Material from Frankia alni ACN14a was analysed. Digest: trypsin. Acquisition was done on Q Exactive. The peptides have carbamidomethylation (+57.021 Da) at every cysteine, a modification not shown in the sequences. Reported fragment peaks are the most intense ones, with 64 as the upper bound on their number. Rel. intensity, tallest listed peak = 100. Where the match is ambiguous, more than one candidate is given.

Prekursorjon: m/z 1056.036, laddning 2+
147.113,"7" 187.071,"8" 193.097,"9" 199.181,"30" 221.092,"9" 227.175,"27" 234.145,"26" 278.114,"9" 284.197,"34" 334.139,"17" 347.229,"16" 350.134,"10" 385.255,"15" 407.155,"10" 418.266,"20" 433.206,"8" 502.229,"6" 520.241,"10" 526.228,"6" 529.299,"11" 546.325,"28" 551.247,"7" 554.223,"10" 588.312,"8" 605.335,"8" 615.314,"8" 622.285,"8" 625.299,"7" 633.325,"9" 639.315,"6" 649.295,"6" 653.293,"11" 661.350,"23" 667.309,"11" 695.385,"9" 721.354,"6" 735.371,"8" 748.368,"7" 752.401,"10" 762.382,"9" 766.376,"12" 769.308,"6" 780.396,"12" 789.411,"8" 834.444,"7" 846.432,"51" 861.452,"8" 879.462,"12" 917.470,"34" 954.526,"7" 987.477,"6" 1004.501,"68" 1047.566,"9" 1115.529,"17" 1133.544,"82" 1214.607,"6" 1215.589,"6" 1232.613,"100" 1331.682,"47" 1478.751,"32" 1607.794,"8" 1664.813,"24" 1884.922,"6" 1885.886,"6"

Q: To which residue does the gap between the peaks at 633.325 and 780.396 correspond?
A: The step is 147.071; phenylalanine (F) has residue mass 147.068 and matches it.

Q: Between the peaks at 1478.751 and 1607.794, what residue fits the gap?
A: The spacing comes out at 129.043. That corresponds to glutamate (E), residue mass 129.043.

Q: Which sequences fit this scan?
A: {"LLGYGEFVVESAGQDQALSK": 0.99}

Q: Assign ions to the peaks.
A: 147.113 -> y1, 234.145 -> y2, 347.229 -> y3, 418.266 -> y4, 546.325 -> y5, 661.350 -> y6, 789.411 -> y7, 846.432 -> y8, 917.470 -> y9, 1004.501 -> y10, 1133.544 -> y11, 1232.613 -> y12, 1331.682 -> y13, 1478.751 -> y14, 1607.794 -> y15, 1664.813 -> y16, 227.175 -> b2, 284.197 -> b3, 633.325 -> b6, 780.396 -> b7, 879.462 -> b8, 529.299 -> y5-NH3, 987.477 -> y10-NH3, 1115.529 -> y11-H2O, 1214.607 -> y12-H2O, 1215.589 -> y12-NH3, 615.314 -> b6-H2O, 762.382 -> b7-H2O, 861.452 -> b8-H2O, 199.181 -> a2, 752.401 -> a7, 187.071 -> internal GE, 193.097 -> internal GY-CO, 221.092 -> internal GY, 278.114 -> internal GYG, 334.139 -> internal GEF, 350.134 -> internal YGE, 407.155 -> internal GYGE, 433.206 -> internal GEFV

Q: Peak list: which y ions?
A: y1, y2, y3, y4, y5, y6, y7, y8, y9, y10, y11, y12, y13, y14, y15 and y16.

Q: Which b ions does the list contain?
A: b2, b3, b6, b7 and b8.

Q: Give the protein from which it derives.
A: YdbS-like PH domain-containing protein (FRAAL2022, Q0RP62), residues 130 to 149.